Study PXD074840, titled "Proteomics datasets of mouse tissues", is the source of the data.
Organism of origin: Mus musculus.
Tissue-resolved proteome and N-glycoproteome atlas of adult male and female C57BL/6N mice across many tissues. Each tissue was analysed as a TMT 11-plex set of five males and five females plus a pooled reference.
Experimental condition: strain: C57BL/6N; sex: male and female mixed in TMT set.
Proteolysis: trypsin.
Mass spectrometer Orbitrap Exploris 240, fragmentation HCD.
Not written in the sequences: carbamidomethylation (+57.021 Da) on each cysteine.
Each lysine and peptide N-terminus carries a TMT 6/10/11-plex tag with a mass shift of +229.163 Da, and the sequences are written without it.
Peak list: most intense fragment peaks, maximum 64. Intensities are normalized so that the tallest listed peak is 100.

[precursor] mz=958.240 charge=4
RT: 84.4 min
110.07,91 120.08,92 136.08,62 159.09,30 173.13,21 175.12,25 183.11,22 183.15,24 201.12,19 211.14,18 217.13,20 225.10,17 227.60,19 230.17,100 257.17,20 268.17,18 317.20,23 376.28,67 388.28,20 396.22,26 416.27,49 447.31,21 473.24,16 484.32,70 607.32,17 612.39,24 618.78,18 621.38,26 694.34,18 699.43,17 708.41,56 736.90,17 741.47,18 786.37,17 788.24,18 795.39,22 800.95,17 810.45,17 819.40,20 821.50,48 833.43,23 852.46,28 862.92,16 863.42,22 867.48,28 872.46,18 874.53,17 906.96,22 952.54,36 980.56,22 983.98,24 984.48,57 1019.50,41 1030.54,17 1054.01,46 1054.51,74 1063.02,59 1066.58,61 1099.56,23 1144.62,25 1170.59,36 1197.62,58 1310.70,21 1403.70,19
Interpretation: SVPVSSGGEGETSPHSLEASPLGQLMNMLSHPVIR (confidence 0.99)
Formula: C161[13C]4H270N45[15N]O54S2; Bonds covered: 20 of 34; From protein: E3 ubiquitin-protein ligase HUWE1 (Huwe1, Q7TMY8); Position in protein: 3411-3445; Taxon: Mus musculus; Neutral mass: 3828.931 Da; Order not fixed by the main ion series: P3-V4, S6-E11, T12-S13, P14-H15, L17-E18, P21-Q24, P32-I34
Annotation: 110.07 (imm(H)) | 173.13 (SL-28 internal) | 175.12 (y1) | 183.11 (SL-18 internal) | 183.15 (PL-28 internal) | 201.12 (SL internal) | 211.14 (PL internal) | 225.10 (HS internal) | 230.17 (tag ion) | 268.17 (PLG internal) | 317.20 (b1) | 388.28 (a2) | 396.22 (PLGQ internal) | 416.27 (b2) | 484.32 (y4) | 612.39 (b4) | 621.38 (y5) | 699.43 (b5) | 708.41 (y6) | 819.40 (b15^2) | 821.50 (y7) | 862.92 (b16^2) | 863.42 (b16^2 isotope) | 872.46 (y24^3) | 952.54 (y8) | 983.98 (b18^2) | 984.48 (b18^2 isotope) | 1019.50 (b19^2) | 1054.01 (b20-18^2) | 1054.51 (b20-18^2 isotope) | 1063.02 (b20^2) | 1066.58 (y9) | 1197.62 (y10) | 1310.70 (y11) | 1403.70 (b13)